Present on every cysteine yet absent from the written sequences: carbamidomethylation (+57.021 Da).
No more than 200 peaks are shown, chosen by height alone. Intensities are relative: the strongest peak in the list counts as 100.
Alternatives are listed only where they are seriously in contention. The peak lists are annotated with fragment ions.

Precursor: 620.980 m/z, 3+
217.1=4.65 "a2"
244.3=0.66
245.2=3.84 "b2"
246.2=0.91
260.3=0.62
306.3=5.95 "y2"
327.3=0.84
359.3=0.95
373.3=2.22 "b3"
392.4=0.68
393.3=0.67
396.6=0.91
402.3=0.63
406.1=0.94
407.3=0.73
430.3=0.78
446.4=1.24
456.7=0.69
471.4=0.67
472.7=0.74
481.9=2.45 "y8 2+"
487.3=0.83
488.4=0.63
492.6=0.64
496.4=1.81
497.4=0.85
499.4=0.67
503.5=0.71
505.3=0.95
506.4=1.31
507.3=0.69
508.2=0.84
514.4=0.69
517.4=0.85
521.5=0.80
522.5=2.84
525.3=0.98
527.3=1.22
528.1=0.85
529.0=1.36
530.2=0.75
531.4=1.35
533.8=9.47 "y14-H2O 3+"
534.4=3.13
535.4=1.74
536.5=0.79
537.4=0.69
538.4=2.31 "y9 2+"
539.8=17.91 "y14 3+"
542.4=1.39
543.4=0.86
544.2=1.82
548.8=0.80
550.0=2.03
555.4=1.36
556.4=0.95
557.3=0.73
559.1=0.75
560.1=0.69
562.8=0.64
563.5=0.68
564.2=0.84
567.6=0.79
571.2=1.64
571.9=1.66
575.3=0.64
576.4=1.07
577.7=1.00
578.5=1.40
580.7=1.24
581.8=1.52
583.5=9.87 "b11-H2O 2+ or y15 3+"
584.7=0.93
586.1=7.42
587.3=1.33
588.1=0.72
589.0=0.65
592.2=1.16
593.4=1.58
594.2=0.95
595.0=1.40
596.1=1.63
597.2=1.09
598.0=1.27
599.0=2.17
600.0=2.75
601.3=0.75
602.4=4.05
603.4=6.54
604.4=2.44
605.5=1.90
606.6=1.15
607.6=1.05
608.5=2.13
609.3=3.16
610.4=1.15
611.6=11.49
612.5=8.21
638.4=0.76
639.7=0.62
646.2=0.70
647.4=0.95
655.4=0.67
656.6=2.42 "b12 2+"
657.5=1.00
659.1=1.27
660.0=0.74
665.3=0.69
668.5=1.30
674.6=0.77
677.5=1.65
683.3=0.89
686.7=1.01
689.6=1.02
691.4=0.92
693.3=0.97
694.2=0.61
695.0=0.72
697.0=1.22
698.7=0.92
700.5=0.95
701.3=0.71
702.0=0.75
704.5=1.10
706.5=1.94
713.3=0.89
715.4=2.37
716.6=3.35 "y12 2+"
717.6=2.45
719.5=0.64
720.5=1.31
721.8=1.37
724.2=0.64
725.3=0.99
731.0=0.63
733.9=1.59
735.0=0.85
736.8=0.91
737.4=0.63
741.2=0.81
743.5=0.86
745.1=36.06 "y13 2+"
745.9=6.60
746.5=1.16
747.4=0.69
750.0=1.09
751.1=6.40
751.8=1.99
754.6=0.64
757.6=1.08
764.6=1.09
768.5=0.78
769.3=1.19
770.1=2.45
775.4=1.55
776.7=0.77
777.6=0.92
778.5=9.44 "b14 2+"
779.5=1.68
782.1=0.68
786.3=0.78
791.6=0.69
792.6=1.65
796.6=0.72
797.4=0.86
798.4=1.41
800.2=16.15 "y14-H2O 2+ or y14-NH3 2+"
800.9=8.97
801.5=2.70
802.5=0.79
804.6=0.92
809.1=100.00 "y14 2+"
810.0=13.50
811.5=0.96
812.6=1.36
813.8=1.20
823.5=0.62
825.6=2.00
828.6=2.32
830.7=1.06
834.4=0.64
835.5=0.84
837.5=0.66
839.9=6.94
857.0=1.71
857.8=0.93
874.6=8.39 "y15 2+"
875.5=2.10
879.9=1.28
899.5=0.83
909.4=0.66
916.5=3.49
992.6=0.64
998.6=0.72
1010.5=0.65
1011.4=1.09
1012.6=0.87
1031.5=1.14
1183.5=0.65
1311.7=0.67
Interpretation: LMQGDQILAVNKEDMR (prob. 99%)
Modifications: none; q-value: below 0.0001; Stretches of unproven order: D5-I7, A9-K12, E13-D14, M15-R16

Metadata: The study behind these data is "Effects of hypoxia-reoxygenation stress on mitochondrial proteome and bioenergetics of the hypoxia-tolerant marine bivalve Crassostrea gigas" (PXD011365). The sample was prepared from Magallana gigas. Sample conditions: material: gill mitochondria; extract: phosphoprotein-enriched mitochondrial proteins. The sample was digested using trypsin. Fragment masses are of low resolution, good to about 0.5 m/z.